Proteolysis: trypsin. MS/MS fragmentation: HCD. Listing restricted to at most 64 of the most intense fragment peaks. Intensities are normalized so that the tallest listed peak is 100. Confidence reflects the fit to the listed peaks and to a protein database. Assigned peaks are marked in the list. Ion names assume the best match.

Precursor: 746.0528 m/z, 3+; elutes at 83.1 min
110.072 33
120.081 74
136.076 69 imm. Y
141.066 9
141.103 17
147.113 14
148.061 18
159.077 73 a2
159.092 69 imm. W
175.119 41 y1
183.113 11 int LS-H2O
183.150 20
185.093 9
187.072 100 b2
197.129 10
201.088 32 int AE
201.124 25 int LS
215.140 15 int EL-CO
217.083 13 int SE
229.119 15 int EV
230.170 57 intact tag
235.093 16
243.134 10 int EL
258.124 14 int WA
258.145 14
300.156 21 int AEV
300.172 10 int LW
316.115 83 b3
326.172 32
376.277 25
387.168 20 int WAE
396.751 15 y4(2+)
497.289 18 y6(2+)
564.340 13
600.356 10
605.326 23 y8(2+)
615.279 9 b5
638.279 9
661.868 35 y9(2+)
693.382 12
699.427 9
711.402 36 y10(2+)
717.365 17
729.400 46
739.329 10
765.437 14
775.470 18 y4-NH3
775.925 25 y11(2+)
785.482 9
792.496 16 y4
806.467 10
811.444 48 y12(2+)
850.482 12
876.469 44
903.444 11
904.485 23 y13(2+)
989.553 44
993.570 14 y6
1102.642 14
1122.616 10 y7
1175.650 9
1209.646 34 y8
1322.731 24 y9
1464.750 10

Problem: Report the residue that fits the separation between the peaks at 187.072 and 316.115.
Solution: They sit 129.043 apart, and that matches glutamate (E) (residue mass 129.043).

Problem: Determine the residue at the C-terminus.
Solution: Arginine, R.

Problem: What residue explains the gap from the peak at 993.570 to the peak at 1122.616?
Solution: gap=129.046; residue=glutamate (E); residue mass=129.043

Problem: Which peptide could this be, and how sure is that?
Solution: DAELWAEVLSESNPYK[+229.1629]R
Assignment confidence: very high
Not ruled out: none in contention

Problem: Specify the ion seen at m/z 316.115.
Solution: Peak m/z 316.115 -> b3: the first 3 residues (DAE), charge 1+.

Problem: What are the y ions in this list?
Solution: y1, y4, y6, y7, y8, y9, y10, y11, y12 and y13.

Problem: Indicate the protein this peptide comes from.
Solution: Clathrin heavy chain (Chc, P29742), residues 953 to 969.

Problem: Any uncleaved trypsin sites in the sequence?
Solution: The count is 1, after K16.